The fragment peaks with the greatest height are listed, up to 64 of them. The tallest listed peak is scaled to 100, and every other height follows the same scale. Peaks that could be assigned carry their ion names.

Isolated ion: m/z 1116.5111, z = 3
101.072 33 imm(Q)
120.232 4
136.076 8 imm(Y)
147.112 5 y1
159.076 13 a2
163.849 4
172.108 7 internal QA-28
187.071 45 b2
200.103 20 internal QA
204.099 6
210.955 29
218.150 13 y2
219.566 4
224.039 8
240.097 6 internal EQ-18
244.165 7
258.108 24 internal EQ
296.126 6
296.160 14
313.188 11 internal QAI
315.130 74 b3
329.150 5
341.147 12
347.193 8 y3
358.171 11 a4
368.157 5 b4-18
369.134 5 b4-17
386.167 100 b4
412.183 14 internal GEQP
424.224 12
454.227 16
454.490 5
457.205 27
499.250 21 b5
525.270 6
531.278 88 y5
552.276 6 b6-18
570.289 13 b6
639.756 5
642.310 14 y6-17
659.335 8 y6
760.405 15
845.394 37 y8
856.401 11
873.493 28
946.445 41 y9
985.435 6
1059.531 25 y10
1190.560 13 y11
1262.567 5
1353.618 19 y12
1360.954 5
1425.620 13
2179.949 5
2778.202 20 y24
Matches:
- GEQAIAPSSQYGHVENYYYMLTGEQPSEAK | 99%
Mods: none; Molecular formula: C147H215N37O51S; Calculated mass: 3346.5088 Da; Precursor mass error: +0.8 ppm; Intensity explained: 73%; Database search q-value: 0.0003; Protein match: Citrate synthase 1 (citA, P39119); Residues: 135-164; Observed mass: 3346.511 Da

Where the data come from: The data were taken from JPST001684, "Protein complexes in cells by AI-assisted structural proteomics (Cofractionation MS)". This one is from Bacillus subtilis subsp. subtilis str. 168. Sample details: strain: 168. The protease used was trypsin. Mass spectrometer: Q Exactive.